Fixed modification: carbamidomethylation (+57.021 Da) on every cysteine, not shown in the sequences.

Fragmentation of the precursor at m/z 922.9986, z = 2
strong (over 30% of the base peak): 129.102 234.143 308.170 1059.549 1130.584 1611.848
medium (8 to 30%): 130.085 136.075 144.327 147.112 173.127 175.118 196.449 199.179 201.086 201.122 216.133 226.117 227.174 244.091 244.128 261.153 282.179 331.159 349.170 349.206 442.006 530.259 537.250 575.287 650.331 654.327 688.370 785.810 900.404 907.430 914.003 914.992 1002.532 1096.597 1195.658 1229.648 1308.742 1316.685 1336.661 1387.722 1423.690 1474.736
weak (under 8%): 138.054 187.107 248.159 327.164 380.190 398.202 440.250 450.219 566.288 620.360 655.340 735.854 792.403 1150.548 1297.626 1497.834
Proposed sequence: LSVASASVAGGGSLLGGAASGR (firm)
Molecular formula: C76H133N25O28
Cleavages seen: 10 of 21
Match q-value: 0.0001
Protein match: Vacuolar protein sorting-associated protein 51 homolog (VPS51, A0A671U452)
Protein positions: 469-490
Species: Sparus aurata
Neutral mass: 1843.983 Da
Order not shown by the fragments: L1-S2, V3-S5, G11-L14, G16-G21
Ion assignments: a2 (173.127), y1 (175.118), b2 (201.122), b3-H2O (282.179), b5-H2O (440.250), y7 (575.287), y16-NH3++ (650.331), y8 (688.370), y12 (1002.532), y13 (1059.549), y14 (1130.584), y15 (1229.648), y16 (1316.685), y17 (1387.722)

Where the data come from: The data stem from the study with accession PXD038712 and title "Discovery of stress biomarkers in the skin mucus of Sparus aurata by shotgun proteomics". Sample species: Sparus aurata. The sample: material: skin mucus; treatment: hypoxia. For digestion, trypsin was used. Instrument of acquisition: Q Exactive.